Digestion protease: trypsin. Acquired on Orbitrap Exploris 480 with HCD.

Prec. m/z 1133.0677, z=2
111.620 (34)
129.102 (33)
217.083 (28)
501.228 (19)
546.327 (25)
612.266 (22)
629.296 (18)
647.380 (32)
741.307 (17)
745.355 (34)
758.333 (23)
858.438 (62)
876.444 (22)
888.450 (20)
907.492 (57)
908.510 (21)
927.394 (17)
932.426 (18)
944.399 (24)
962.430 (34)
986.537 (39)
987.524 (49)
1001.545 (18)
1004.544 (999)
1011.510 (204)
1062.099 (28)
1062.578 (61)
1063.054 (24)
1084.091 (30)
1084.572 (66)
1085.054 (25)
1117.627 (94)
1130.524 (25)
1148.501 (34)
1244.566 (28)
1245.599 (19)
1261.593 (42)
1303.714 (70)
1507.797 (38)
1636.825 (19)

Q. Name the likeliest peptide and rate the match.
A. SELNGQEGFWIPPYTTANIK
ID confidence: 0.99

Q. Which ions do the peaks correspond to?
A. 1004.54 y9, 1117.63 y10, 1303.71 y11, 907.49 y8, 987.52 y9-NH3, 1261.59 b11, 986.54 y9-H2O, 1507.80 y13, 1148.50 b10, 962.43 b9, 129.10 y1-H2O, 647.38 y6, 217.08 b2, 1244.57 b11-NH3, 546.33 y5, 944.40 b9-H2O, 758.33 b7, 612.27 b6-NH3, 501.23 b5, 1636.83 y14, 629.30 b6, 741.31 b7-NH3

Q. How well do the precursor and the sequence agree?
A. theoretical_mz=1133.0630; error=+4.2 ppm.

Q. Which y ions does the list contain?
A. y5, y6, y8, y9, y10, y11, y13 and y14.